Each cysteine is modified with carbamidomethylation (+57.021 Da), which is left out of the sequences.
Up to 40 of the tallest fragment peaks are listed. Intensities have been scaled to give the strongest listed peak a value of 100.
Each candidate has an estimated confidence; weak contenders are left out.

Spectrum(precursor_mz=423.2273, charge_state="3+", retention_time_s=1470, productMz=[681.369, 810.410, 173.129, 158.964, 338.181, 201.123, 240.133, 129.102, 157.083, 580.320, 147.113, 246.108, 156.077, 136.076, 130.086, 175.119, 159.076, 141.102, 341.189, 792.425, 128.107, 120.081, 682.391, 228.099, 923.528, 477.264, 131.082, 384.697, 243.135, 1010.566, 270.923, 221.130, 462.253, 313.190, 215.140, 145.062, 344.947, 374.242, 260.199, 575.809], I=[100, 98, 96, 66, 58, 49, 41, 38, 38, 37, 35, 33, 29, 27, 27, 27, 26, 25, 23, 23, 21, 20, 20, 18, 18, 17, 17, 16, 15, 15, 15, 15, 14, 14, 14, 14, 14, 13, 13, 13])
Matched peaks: 681.37 (y4), 810.41 (y5), 173.13 (a2), 338.18 (y2), 201.12 (b2), 240.13 (b3-H2O), 580.32 (y3), 246.11 (internal TGS), 136.08 (imm Y), 175.12 (y1), 159.08 (internal TG), 341.19 (y4^2), 228.10 (internal TGS-H2O), 131.08 (internal TG-CO), 243.14 (internal LE), 462.25 (y6^2), 215.14 (internal LE-CO), 145.06 (internal GS)
First choice: VTGSLETK(+114.04)YR (high, 99%)
Precursor mass error: +2.6 ppm; Matched intensity: 58%; From protein: Non-selective voltage-gated ion channel VDAC1 (VDAC1, P21796); Residues: 54-63; Precursor neutral mass: 1266.660 Da; Stretches of unproven order: V1-T2, G3-S4

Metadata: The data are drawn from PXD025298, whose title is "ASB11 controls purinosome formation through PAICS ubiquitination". The specimen is from Homo sapiens. Sample details: material: kidney cells; treatment: proteasome inhibitor MG132; dose: 1 mM; time: 16 hours; medium: SILAC DMEM with 10% dialyzed fetal bovine serum; extract: K-ε-GG ubiquitin remnant peptide enrichment; method: SILAC (heavy Arg10/Lys6 vs light), Orbitrap Elite; silac mix: ASB11 overexpression (heavy) vs empty vector (light). Proteins were digested with trypsin. The data were collected using HCD fragmentation.